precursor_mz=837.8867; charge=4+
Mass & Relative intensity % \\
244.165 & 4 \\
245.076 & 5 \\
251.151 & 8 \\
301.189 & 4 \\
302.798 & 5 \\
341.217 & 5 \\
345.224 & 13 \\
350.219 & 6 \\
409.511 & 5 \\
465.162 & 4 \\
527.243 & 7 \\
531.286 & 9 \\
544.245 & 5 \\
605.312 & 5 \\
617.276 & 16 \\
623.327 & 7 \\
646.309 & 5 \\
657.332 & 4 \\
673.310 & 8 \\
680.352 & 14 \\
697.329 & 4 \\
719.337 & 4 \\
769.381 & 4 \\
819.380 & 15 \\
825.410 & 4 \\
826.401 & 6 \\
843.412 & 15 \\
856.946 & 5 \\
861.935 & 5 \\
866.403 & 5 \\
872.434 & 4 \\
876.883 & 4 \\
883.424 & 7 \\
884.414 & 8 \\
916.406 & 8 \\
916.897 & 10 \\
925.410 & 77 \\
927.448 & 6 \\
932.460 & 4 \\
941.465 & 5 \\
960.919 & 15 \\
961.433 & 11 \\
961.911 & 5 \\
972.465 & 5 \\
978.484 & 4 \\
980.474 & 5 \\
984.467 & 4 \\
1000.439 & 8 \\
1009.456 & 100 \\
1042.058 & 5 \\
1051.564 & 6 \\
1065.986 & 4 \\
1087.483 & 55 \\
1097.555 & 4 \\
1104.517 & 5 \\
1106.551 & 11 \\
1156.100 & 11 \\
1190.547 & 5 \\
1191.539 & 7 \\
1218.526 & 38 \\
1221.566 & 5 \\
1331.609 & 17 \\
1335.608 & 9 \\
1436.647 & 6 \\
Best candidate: HIVSWGYEDMLPAPDSNTGSSSENKDADLGR
P(correct): 90%
Modified residues: none; Theoretical neutral mass: 3347.5001 Da; Protein's organism: Mus musculus; Observed mass: 3347.518 Da; Residues the ladder does not order: H1-I2, S4-W5, S16-N17, G19-S20, S22-K25, A27-D28, L29-R31
Peak assignments: 245.076 = ED internal, 251.151 = b2, 345.224 = y3, 350.219 = b3, 465.162 = GYED internal, 531.286 = y5, 544.245 = b9++, 605.312 = b5-H2O, 617.276 = y18+++, 623.327 = b5, 646.309 = y6, 673.310 = y20+++, 680.352 = b6, 819.380 = y16++, 825.410 = b7-H2O, 843.412 = b7, 876.883 = y17++, 916.406 = y18-H2O++, 916.897 = y18-NH3++, 925.410 = y18++, 960.919 = y19++, 972.465 = b8, 1000.439 = y28+++, 1009.456 = y20++, 1065.986 = y21++, 1087.483 = b9, 1104.517 = y10, 1191.539 = y11, 1218.526 = b10, 1331.609 = b11, 1335.608 = y13, 1436.647 = y14

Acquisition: The sample under study is from Mus musculus. The sample: strain: NRAS-mutated mouse melanoma cells; material: cultured melanoma cells; medium: HAM F-12 with 10% fetal bovine serum; extract: anti-ARAF immunoprecipitation, on-bead tryptic digest. Proteins were cut into peptides with trypsin. Instrument: Q Exactive HF-X, HCD.